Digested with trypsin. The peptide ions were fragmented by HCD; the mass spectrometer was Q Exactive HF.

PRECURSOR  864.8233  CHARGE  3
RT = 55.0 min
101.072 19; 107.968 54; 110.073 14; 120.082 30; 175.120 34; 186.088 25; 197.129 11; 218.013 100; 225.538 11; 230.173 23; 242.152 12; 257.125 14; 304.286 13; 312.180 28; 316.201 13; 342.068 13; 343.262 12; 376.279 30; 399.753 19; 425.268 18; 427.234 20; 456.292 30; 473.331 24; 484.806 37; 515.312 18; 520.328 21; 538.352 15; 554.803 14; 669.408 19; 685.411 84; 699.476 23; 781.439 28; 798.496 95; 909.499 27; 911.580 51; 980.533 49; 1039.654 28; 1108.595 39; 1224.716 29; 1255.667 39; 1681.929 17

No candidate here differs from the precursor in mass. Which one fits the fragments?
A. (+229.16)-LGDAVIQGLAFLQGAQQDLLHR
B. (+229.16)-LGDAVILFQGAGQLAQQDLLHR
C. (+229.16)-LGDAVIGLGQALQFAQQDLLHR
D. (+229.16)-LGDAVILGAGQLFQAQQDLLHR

It is D, (+229.16)-LGDAVILGAGQLFQAQQDLLHR. In terms of matched b and y ions, the counts are 10 for A, 11 for B, 12 for C and 16 for D.

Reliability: 99%
Peak labels:
101.072	immonium Q
110.073	immonium H
120.082	immonium F
175.120	y1
186.088	internal GQ
230.173	intact tag
242.152	internal QL
257.125	internal QQ
312.180	y2
343.262	b1
425.268	y3
515.312	b3
538.352	y4
554.803	y9^2
685.411	b5
781.439	y6
798.496	b6
909.499	y7
911.580	b7
980.533	y8
1039.654	b9
1108.595	y9
1224.716	b11
1255.667	y10